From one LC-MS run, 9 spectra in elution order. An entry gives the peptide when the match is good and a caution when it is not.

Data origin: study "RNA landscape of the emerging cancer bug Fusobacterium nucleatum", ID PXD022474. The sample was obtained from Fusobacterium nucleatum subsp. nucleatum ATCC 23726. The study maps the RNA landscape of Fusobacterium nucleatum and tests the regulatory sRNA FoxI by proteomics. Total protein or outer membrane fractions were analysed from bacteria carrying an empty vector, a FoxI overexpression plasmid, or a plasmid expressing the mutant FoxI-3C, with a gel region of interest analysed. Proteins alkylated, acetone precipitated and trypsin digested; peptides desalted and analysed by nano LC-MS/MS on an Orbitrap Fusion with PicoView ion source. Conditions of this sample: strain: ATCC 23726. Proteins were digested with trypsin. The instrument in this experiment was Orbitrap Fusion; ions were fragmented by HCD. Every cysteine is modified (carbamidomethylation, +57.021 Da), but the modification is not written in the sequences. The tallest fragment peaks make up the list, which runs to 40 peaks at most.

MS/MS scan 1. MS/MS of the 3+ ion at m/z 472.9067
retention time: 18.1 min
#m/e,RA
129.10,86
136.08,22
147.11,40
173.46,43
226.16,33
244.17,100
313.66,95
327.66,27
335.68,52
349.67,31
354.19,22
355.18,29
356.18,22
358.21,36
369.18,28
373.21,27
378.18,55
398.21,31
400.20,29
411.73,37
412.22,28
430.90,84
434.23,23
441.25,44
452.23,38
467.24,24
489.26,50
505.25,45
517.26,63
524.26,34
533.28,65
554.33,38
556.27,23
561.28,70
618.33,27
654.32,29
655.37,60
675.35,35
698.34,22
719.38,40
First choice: (+26)-TRNYHTLM(ox)NPK 75%
Identified fragments: 129.10 y1-H2O | 136.08 imm. Y | 147.11 y1 | 226.16 y2-H2O | 244.17 y2 | 349.67 b5(2+) | 358.21 y3 | 398.21 b3 | 400.20 b6(2+) | 441.25 y4-CH4SO | 467.24 parent-NH3(3+) | 505.25 y4 | 533.28 a4 | 554.33 y5-CH4SO | 561.28 b4 | 618.33 y5 | 698.34 b5 | 719.38 y6

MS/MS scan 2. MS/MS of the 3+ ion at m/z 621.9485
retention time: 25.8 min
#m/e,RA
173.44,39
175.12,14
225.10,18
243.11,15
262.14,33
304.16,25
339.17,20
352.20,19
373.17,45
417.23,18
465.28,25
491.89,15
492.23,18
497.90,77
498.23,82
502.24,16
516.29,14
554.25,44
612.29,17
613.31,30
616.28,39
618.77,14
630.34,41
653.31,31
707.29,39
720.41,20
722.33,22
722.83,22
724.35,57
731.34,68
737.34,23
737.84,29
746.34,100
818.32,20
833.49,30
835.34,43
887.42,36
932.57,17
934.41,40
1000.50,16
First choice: KEDPASPWLGDNVNAGR plus a calcium ion in place of two protons (+37.947 Da), site not determined 40%
Identified fragments: 175.12 y1 | 243.11 internal NAG | 373.17 b3 | 417.23 y4 | 497.90 y14(3+) | 498.23 y14(3+) M+1 | 516.29 y5 | 613.31 y6-NH3 | 616.28 parent-NH3(3+) | 618.77 y11(2+) | 630.34 y6 | 737.34 y14-H2O(2+) | 737.84 y14-NH3(2+) | 746.34 y14(2+)

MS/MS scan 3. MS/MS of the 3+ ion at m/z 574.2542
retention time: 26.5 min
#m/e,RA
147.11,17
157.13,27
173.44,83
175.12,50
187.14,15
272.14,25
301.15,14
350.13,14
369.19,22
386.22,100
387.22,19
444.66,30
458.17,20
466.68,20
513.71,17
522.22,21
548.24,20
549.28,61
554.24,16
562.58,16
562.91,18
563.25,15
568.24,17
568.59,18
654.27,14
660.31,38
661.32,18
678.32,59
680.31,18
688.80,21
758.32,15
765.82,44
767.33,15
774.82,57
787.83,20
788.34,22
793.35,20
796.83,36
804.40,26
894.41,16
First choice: KGDIIFDTDEYPNR with a calcium ion in place of two protons (+37.947 Da) (unlocalised) 90%
Identified fragments: 175.12 y1 | 272.14 y2-NH3 | 301.15 b3 | 369.19 y3-NH3 | 386.22 y3 | 513.71 b9-NH3(2+) | 522.22 b9(2+) | 549.28 y4 | 568.59 parent-NH3(3+) | 654.27 y10(2+) | 660.31 y5-H2O | 678.32 y5 | 787.83 y13-H2O(2+) | 788.34 y13-H2O(2+) M+1 | 793.35 y6 | 796.83 y13(2+) | 894.41 y7

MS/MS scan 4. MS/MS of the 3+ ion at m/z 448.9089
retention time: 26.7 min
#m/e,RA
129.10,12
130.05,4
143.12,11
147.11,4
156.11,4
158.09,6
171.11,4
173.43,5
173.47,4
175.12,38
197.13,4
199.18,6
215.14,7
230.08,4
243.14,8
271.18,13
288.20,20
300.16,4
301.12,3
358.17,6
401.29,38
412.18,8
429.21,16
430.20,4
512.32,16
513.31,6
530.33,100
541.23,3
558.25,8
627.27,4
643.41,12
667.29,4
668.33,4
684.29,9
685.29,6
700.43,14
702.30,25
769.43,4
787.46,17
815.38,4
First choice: KN(deam)NAESGIELLR 75%; alternatively KNN(deam)AESGIELLR 25%
These differ only in where the modification sits.
Identified fragments (best match): 143.12 internal GI-CO | 158.09 y1-NH3 | 171.11 internal GI | 175.12 y1 | 230.08 internal N(deam)N | 271.18 y2-NH3 | 288.20 y2 | 300.16 internal GIE | 358.17 b3 | 401.29 y3 | 412.18 b4-NH3 | 429.21 b4 | 512.32 y4-H2O | 513.31 y4-NH3 | 530.33 y4 | 541.23 b5-NH3 | 558.25 b5 | 627.27 b6-H2O | 643.41 y5 | 684.29 b7-H2O | 685.29 b7-NH3 | 700.43 y6 | 702.30 b7 | 787.46 y7 | 815.38 b8

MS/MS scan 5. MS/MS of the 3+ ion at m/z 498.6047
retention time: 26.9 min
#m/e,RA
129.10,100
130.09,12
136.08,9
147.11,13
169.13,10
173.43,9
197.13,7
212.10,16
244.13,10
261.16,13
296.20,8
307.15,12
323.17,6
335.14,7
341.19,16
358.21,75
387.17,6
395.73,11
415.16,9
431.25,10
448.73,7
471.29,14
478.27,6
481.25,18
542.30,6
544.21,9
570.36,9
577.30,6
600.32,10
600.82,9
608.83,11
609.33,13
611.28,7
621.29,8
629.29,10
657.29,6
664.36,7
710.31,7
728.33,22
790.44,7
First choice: FKDEIAPVVIPNK, carrying an aluminium ion in place of three protons (+23.958 Da) at an undetermined site 90%
Identified fragments: 129.10 y1-H2O | 130.09 y1-NH3 | 147.11 y1 | 169.13 internal PV-CO | 197.13 internal PV | 212.10 internal PN | 244.13 y2-NH3 | 261.16 y2 | 296.20 internal PVV | 341.19 y3-NH3 | 358.21 y3 | 387.17 a3 | 415.16 b3 | 471.29 y4 | 544.21 b4 | 570.36 y5 | 600.82 y11-H2O(2+) | 629.29 a5 | 657.29 b5 | 710.31 b6-H2O | 728.33 b6

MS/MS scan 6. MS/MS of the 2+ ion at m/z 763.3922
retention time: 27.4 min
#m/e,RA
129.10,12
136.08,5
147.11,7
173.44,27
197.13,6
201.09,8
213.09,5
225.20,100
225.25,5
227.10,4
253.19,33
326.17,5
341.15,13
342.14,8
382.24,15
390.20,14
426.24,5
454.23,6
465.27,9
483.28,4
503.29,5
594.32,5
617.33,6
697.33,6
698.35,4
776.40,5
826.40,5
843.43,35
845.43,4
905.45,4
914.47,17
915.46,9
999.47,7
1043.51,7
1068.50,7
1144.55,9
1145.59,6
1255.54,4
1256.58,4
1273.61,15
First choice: (+26)-LIETEAPENINEK 85%
Identified fragments: 129.10 y1-H2O | 147.11 y1 | 201.09 internal EA | 225.20 a2 | 227.10 internal PE | 253.19 b2 | 341.15 internal PEN | 382.24 b3 | 390.20 y3 | 454.23 internal PENI | 465.27 b4-H2O | 483.28 b4 | 503.29 y4 | 594.32 b5-H2O | 617.33 y5 | 826.40 y7-NH3 | 843.43 y7 | 914.47 y8 | 1043.51 y9 | 1144.55 y10 | 1256.58 y11-NH3 | 1273.61 y11

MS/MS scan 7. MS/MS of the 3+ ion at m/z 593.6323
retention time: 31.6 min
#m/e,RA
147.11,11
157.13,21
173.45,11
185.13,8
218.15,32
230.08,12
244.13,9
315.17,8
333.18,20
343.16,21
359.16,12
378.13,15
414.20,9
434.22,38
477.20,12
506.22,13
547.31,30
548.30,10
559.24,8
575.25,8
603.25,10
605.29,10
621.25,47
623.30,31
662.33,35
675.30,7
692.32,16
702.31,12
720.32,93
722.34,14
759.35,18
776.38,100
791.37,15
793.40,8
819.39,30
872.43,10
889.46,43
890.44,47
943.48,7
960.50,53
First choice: N(deam)KDFDVVAINDLTDAK 98%
Identified fragments: 147.11 y1 | 157.13 internal AI-CO | 185.13 internal AI | 218.15 y2 | 230.08 internal ND | 244.13 b2 | 315.17 y3-H2O | 333.18 y3 | 343.16 internal IND | 359.16 b3 | 378.13 internal DFD | 434.22 y4 | 477.20 internal DFDV | 506.22 b4 | 547.31 y5 | 603.25 b5-H2O | 621.25 b5 | 662.33 y6 | 702.31 b6-H2O | 720.32 b6 | 759.35 y7-NH3 | 776.38 y7 | 819.39 b7 | 872.43 y8-NH3 | 889.46 y8 | 943.48 y9-NH3 | 960.50 y9

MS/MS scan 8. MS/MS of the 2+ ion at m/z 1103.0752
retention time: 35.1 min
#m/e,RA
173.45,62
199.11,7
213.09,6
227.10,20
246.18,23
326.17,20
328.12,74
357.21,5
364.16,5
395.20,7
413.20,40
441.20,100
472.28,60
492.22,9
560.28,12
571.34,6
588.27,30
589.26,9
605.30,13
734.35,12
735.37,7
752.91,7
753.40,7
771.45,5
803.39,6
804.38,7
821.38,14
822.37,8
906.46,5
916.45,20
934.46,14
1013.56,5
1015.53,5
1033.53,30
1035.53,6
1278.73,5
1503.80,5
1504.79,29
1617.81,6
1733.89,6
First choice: (+26)-ADDLFIPEHQLESIVPEVK 20%; alternatively (+26)-ADDLFLPEHQLESIVPEVK 20%
Leucine and isoleucine cannot be told apart here.
Identified fragments (best match): 199.11 internal PE-CO | 213.09 b2 | 227.10 internal PE | 246.18 y2 | 326.17 internal VPE | 328.12 b3 | 357.21 y3-H2O | 413.20 a4 | 441.20 b4 | 472.28 y4 | 492.22 internal PEHQ | 560.28 a5 | 571.34 y5 | 588.27 b5 | 605.30 internal PEHQL | 734.35 internal PEHQLE | 752.91 y13(2+) | 1504.79 y13 | 1617.81 b14-NH3 | 1733.89 b15

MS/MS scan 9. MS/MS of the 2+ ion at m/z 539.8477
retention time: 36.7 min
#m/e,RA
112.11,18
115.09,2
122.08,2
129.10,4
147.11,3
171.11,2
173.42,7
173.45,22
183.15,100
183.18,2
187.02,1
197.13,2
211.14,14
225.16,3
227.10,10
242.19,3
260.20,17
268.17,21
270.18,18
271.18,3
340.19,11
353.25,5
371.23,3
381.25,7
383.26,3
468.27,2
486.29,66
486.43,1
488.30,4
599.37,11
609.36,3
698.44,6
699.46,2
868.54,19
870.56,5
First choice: (+26)-AIGLVIPELK 85%
Identified fragments: 129.10 y1-H2O | 147.11 y1 | 171.11 internal IG | 183.15 a2 | 211.14 b2 | 227.10 internal PE | 242.19 y2-H2O | 260.20 y2 | 268.17 b3 | 270.18 internal GLV | 340.19 internal IPE | 353.25 a4 | 371.23 y3-H2O | 381.25 b4 | 383.26 internal IGLV | 486.29 y4 | 599.37 y5 | 698.44 y6